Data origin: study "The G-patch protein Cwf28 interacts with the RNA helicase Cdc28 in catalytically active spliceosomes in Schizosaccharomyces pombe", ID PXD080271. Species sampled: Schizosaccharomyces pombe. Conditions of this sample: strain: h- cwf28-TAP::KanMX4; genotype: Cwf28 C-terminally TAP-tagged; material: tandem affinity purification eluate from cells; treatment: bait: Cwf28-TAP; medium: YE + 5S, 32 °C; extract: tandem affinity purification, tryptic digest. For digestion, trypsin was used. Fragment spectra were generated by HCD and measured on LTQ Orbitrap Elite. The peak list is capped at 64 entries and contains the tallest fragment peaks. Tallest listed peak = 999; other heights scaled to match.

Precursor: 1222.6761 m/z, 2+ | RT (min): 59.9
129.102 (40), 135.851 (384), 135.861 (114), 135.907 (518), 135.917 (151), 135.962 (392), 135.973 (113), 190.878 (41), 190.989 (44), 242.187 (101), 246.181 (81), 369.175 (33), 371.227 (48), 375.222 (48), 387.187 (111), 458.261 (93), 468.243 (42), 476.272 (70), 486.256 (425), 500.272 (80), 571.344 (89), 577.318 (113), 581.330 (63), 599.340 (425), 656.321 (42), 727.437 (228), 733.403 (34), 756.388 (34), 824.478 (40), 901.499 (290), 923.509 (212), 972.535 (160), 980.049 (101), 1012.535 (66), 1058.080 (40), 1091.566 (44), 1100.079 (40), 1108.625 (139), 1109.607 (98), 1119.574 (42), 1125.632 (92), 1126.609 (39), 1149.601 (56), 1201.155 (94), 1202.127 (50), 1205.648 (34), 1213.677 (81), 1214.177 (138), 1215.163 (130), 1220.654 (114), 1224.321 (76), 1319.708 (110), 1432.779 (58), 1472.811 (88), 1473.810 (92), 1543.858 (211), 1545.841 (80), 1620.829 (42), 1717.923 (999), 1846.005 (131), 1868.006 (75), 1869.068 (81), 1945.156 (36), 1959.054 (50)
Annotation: y2 +VK at 246.181, y3 +E at 375.222, y4 +T at 476.272, y5 +T at 577.318, y7 +GV at 733.403, y9 +PA at 901.499, y10 +A at 972.535, y12 +TF at 1220.654, y13 +V at 1319.708, y14 +I at 1432.779, y17 +PGM at 1717.923, y18 +K at 1846.005, y18++ at 923.509, y19++ +I at 980.049, y21++ +GV at 1058.080, y22++ +T at 1108.625, b4 at 387.187, b5 +V at 486.256, b6 +I at 599.340, b7 +K at 727.437, b8 +P at 824.478, b10 +GM at 1012.535, b11 +I at 1125.632, b14 +VTF at 1472.811, b15 +A at 1543.858, b19 at 1868.006, b22++ +TTE at 1100.079, y1-H2O at 129.102, y4-H2O at 458.261, y15-H2O at 1545.841, b4-H2O at 369.175, b5-H2O at 468.243, b6-H2O at 581.330, b22-NH3++ at 1091.566, a6 at 571.344, p-H2O++ at 1213.677, p-NH3++ at 1214.177, internal IK at 242.187, internal TGVI at 371.227, b14 isotope at 1473.810
Suggested sequence: VETGVIKPGMIVTFAPAGVTTEVK
Reliability: almost certain, 99%
Mods: none
Monoisotopic mass: 2443.3396 Da
Share of listed intensity explained: 67%
Cleavages seen: 17 of 23
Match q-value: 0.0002